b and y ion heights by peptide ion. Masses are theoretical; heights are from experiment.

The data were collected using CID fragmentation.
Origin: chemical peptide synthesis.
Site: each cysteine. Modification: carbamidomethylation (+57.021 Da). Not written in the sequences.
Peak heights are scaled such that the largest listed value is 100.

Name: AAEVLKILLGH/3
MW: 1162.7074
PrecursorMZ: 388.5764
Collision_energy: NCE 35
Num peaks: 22
143.0815 6 b2+
156.0768 1 y1+
213.0982 3 y2+
220.1368 2 y4++
272.1241 2 b3+
276.6788 3 y5++
306.6894 5 b6++
326.1823 9 y3+
340.7263 4 y6++
363.2314 1 b7++
371.1925 19 b4+
397.2683 4 y7++
419.7735 2 b8++
439.2664 6 y4+
446.8026 16 y8++
484.2766 3 b5+
511.3239 100 y9++
546.8424 18 y10++
552.3504 5 y5+
612.3715 3 b6+
680.4454 1 y6+
725.4556 3 b7+

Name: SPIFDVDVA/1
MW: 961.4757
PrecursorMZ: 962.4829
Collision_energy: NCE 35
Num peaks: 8
298.1761 1 b3+
445.2445 3 b4+
560.2715 12 b5+
659.3399 27 b6+
665.3141 6 y6+
774.3668 42 b7+
778.3981 2 y7+
873.4352 100 b8+

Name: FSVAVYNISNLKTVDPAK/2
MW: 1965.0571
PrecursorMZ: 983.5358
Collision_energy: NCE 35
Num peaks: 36
315.2027 40 y3+
334.1761 4 b3+
405.2133 6 b4+
430.2296 15 y4+
504.2816 4 b5+
529.2980 4 y5+
593.3455 2 y11++
630.3457 30 y6+
650.3670 3 y12++
667.3450 2 b6+
668.8666 2 b12++
719.3904 2 b13++
731.8986 8 y13++
758.4407 24 y7+
768.9247 1 b14++
781.3879 20 b7+
816.9514 14 y15++
826.4381 2 b15++
866.4856 16 y16++
871.5247 12 y8+
894.4720 13 b8+
910.0016 4 y17++
910.4831 9 b17++
985.5677 2 y9+
1072.5997 73 y10+
1185.6837 25 y11+
1208.6310 14 b11+
1299.7267 51 y12+
1336.7260 4 b12+
1437.7737 5 b13+
1462.7900 78 y13+
1536.8420 20 b14+
1561.8584 14 y14+
1632.8955 4 y15+
1651.8690 100 b15+
1819.9589 2 b17+

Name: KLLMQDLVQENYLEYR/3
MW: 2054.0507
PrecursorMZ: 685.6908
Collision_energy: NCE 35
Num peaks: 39
242.1863 4 b2+
243.6591 8 b4++
338.1823 37 y2+
355.2704 11 b3+
365.2018 3 b6++
372.1898 7 y5++
421.7439 8 b7++
429.2112 8 y6++
467.2249 55 y3+
471.2781 18 b8++
486.3109 20 b4+
493.7325 10 y7++
535.3074 21 b9++
557.7618 73 y8++
580.3090 96 y4+
599.8287 38 b10++
607.2960 21 y9++
614.3694 24 b5+
656.8501 41 b11++
663.8381 73 y10++
721.3515 13 y11++
729.3964 28 b6+
738.3818 100 b12++
743.3723 44 y5+
785.3808 18 y12++
794.9238 38 b13++
842.4804 45 b7+
850.9011 24 y13++
857.4152 46 y6+
859.4451 35 b14++
907.4431 10 y14++
940.9767 15 b15++
941.5488 65 b8+
963.9851 15 y15++
986.4578 48 y7+
1069.6074 14 b9+
1114.5164 24 y8+
1198.6500 3 b10+
1213.5848 3 y9+

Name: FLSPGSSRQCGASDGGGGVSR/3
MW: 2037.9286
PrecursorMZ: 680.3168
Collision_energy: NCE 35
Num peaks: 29
261.1598 10 b2+
262.1510 2 y2+
348.1918 13 b3+
416.7192 2 b8++
418.2408 1 y4+
431.7043 1 y10++
445.2445 1 b4+
460.2150 1 y11++
475.2623 2 y5+
502.2660 3 b5+
532.2838 4 y6+
560.7639 3 b10++
589.2980 12 b6+
624.7932 5 b12++
668.3091 12 b13++
704.3322 5 y8+
725.8226 8 b14++
754.3334 1 b15++
769.3422 8 y16++
782.8441 2 b16++
791.3642 8 y9+
797.8530 9 y17++
832.4312 1 b8+
846.3793 91 y18++
862.4013 1 y10+
889.8954 100 y19++
919.4228 4 y11+
932.9158 2 b20++
946.4374 2 y20++

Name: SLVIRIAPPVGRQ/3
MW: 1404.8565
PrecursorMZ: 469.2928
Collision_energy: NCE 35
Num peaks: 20
201.1234 8 b2+
278.6637 3 y5++
300.1918 3 b3+
327.1901 100 y6++
341.7342 2 b6++
360.1990 3 y3+
377.2527 39 b7++
425.7791 26 b8++
459.2674 3 y4+
497.3012 2 y9++
523.8397 3 b10++
553.8433 23 y10++
556.3202 20 y5+
569.3770 2 b5+
603.3775 75 y11++
630.4009 2 b12++
653.3729 36 y6+
659.9195 1 y12++
682.4610 3 b6+
753.4981 32 b7+

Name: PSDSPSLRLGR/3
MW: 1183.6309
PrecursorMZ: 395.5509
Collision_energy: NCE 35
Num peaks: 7
185.0921 4 b2+
300.1190 2 b3+
387.1510 2 b4+
443.2669 40 y8++
500.7803 36 y9++
501.3256 21 y4+
544.2964 100 y10++

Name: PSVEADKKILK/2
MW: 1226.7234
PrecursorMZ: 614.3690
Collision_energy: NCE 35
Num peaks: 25
185.0921 4 b2+
260.1969 17 y2+
284.1605 7 b3+
315.2391 2 y5++
373.2809 13 y3+
408.2711 4 y7++
413.2031 18 b4+
428.2322 10 b8++
472.7924 5 y8++
484.2402 29 b5+
501.3759 33 y4+
522.3266 66 y9++
541.3162 100 b10++
565.8426 53 y10++
599.2672 51 b6+
629.4709 54 y5+
727.3621 31 b7+
744.4978 24 y6+
815.5349 57 y7+
855.4570 25 b8+
944.5775 46 y8+
968.5411 43 b9+
1043.6459 16 y9+
1081.6252 72 b10+
1130.6780 10 y10+

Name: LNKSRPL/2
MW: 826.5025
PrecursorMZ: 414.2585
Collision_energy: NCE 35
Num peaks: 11
228.1343 28 b2+
229.1547 13 y2+
300.6950 29 y5++
356.2292 7 b3+
357.7165 100 y6++
385.2558 8 y3+
443.2613 3 b4+
472.2878 94 y4+
599.3624 10 b5+
600.3828 89 y5+
714.4257 4 y6+

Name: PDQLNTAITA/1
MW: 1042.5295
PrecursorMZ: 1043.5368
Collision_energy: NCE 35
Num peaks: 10
341.1456 4 b3+
454.2296 9 b4+
568.2725 14 b5+
590.3144 2 y6+
669.3203 9 b6+
703.3985 1 y7+
740.3574 36 b7+
831.4570 2 y8+
853.4414 100 b8+
954.4891 65 b9+

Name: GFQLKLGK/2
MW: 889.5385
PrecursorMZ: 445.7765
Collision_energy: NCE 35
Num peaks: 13
147.1128 5 y1+
204.1343 18 y2+
205.0972 37 b2+
317.2183 35 y3+
333.1557 36 b3+
343.7316 48 y6++
344.2130 14 b6++
417.2658 20 y7++
558.3973 100 y5+
574.3348 5 b5+
686.4559 88 y6+
687.4188 50 b6+
744.4403 16 b7+